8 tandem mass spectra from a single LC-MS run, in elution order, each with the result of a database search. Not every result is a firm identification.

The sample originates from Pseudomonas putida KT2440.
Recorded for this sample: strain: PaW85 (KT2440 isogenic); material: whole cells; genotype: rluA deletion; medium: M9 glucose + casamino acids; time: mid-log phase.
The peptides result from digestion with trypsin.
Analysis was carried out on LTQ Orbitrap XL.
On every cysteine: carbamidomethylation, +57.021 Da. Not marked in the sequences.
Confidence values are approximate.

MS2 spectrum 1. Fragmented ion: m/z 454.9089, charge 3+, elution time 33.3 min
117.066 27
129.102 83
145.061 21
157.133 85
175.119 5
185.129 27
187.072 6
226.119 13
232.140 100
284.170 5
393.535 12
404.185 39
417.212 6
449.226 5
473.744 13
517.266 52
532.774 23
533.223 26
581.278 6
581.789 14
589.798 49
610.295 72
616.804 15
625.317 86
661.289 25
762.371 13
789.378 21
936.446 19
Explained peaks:
- 175.119: y1 +R
- 232.140: y2 +G
- 404.185: y4 +GN[Deamidated]
- 533.223: y5 +E
- 661.289: y6 +Q
- 789.378: y7 +K
- 936.446: y8 +F
- 532.774: y9^2 +K
- 589.798: y10^2 +N
- 393.535: y10^3
- 625.317: y11^2 +A
- 417.212: y11^3
- 185.129: b2 +LA
- 581.278: y10-NH3^2
- 616.804: y11-NH3^2
- 157.133: a2
- 449.226: prec-NH3^3
- 187.072: int EG
Candidate peptides:
  LANKFKQEGN[Deamidated]GR [0.99]
Calculated monoisotopic mass: 1361.7052 Da
Matched intensity: 64%
Taxon: Pseudomonas putida

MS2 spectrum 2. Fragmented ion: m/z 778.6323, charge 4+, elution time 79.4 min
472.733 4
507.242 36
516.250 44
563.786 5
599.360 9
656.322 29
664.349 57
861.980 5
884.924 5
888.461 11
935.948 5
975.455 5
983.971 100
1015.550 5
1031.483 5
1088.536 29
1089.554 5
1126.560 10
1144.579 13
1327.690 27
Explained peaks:
- 599.360: y6
- 888.461: y9 +SMA
- 884.924: y17^2
- 983.971: y19^2 +PT
- 656.322: y19^3
- 472.733: b9^2
- 1031.483: b10 +S
- 516.250: b10^2
- 1144.579: b11 +L
- 975.455: y19-NH3^2
- 507.242: b10-H2O^2
- 1126.560: b11-H2O
- 563.786: b11-H2O^2
Candidate peptides:
  ALSHPHSVDSLPTSANQEDHVSMAPAAGKR at M+1 [0.60]

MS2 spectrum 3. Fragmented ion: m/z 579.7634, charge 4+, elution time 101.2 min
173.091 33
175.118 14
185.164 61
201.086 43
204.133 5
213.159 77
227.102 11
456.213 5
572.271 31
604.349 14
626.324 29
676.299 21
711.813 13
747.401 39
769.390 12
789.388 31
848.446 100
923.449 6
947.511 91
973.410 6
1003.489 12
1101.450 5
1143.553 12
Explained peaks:
- 204.133: y2 +GK
- 456.213: y4 +HD
- 626.324: y6 +GL
- 789.388: y7 +Y
- 1143.553: y10 +PEQ
- 572.271: y10^2
Candidate peptides:
  AGADSCRPEDLPEQYGLHDGK at M+1 [0.90]
Calculated monoisotopic mass: 2314.0284 Da
Matched intensity: 17%
Taxon: Pseudomonas putida

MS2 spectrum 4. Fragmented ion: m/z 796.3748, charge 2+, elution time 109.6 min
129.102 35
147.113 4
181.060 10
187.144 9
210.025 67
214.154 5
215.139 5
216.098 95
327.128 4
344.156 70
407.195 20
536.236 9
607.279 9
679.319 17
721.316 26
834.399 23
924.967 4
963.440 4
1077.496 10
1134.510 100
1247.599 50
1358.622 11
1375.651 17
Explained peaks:
- 147.113: y1 +K
- 407.195: y3 +ME
- 536.236: y4 +E
- 607.279: y5 +A
- 721.316: y6 +N
- 834.399: y7 +L
- 963.440: y8 +E
- 1077.496: y9 +N
- 1134.510: y10 +G
- 1247.599: y11 +L
- 1375.651: y12 +Q
- 216.098: b2 +SQ
- 344.156: b3 +Q
- 129.102: y1-H2O
- 1358.622: y12-NH3
- 679.319: y12-H2O^2
- 327.128: b3-NH3
Candidate peptides:
  SQQLGNELNAEMEK at M+1 [0.95]
Calculated monoisotopic mass: 1589.7355 Da
Matched intensity: 83%
Taxon: Pseudomonas putida

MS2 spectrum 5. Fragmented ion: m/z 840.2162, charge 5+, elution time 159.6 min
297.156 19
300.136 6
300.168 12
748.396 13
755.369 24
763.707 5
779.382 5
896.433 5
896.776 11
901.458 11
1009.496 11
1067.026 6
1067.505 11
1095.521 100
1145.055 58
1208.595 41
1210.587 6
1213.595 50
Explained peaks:
- 779.382: y7
- 901.458: y16^2
- 1009.496: y18^2 +SE
- 1095.521: y20^2 +GD
- 1145.055: y21^2 +V
- 763.707: y21^3
- 896.433: y25^3
- 300.168: b2 +IW
- 1213.595: b10
- 755.369: b13^2 +PQA
- 297.156: int PQA
- 300.136: int APM
Candidate peptides:
  IWEQTYVHGVPQAPMAVVGDSETTGTHIHFKPSAETFK at M+1 [0.60]

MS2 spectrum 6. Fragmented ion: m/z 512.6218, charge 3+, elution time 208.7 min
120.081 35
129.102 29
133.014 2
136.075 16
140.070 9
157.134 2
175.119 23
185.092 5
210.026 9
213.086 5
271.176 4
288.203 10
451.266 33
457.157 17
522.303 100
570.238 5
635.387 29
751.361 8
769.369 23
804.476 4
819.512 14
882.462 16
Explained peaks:
- 175.119: y1 +R
- 288.203: y2 +L
- 451.266: y3 +Y
- 522.303: y4 +A
- 635.387: y5 +I
- 819.512: y7 +AL
- 271.176: y2-NH3
- 213.086: b2-H2O
- 457.157: b4-H2O
- 570.238: b5-H2O
- 769.369: b7-H2O
- 882.462: b8-H2O
- 136.075: imm(Y)
Candidate peptides:
  ETEDLKALIAYLR at M+1 [0.99]
Calculated monoisotopic mass: 1533.8403 Da
Matched intensity: 74%
Taxon: Pseudomonas putida

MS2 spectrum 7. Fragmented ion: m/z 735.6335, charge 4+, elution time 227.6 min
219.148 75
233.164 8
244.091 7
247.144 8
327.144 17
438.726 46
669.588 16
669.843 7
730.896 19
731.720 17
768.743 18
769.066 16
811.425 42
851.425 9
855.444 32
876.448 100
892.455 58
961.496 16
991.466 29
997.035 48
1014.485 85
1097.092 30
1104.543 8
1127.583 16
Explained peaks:
- 730.896: y13^2
- 961.496: y17^2
- 997.035: y18^2 +A
- 1097.092: y20^2 +SL
- 731.720: y20^3
- 855.444: y23^3 +DQQ
- 247.144: b2 +VF
- 219.148: a2
Candidate peptides:
  VFQDQQSLADAFKAGELERDFVAVVR at M+1 [0.55]

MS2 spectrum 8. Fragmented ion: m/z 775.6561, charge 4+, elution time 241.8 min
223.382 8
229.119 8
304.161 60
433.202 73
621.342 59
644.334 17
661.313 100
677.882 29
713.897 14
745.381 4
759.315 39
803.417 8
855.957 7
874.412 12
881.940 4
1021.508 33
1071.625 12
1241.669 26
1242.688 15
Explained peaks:
- 803.417: y7
- 1241.669: y11
- 621.342: y11^2
- 677.882: y12^2 +L
- 855.957: y16^2
Candidate peptides:
  SGLVEVLEVMGSGEGEVALPVELHSPLGHR at M+2 [0.60]